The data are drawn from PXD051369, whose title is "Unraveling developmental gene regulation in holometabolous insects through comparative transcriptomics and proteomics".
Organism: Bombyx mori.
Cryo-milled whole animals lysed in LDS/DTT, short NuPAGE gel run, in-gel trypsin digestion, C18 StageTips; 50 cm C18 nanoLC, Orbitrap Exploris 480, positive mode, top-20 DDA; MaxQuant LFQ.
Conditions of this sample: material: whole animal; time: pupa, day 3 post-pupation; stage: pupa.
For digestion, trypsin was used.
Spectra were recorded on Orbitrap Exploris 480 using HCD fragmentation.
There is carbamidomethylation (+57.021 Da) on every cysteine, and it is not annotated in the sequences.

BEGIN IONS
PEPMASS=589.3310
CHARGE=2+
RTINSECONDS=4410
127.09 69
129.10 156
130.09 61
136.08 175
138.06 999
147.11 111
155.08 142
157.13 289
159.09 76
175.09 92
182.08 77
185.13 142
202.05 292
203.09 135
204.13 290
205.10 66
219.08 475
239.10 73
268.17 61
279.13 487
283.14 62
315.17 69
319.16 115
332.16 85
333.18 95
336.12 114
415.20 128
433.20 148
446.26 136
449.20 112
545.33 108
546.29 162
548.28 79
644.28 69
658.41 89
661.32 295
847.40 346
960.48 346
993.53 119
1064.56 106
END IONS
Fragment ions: 129.10: y1-H2O, 130.09: y1-NH3, 136.08: immonium Y, 147.11: y1, 157.13: a2, 185.13: b2, 204.13: y2, 315.17: y3-H2O, 333.18: y3, 336.12: int DGY, 446.26: y4, 449.20: int DGYI, 545.33: y5, 658.41: y6, 993.53: y9, 1064.56: y10
Best hit: IADGYIVIEGK
Confidence: probable
Modified residues: none; Elemental formula: C54H88N12O17; Precursor mass error: +7.1 ppm; Intensity explained: 31%; Backbone bonds with an ion: 8 of 10; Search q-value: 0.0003; Species: Bombyx mori; Precursor neutral mass: 1176.647 Da; Order not shown by the fragments: D3-Y5
Probable second peptide in the scan: AM[+15.9949]LWDLNDGK, charge 2, m/z 589.78; its peaks: 219.08: b2, 319.16: y3, 332.16: b3, 546.29: y5, 661.32: y6, 847.40: y7, 960.48: y8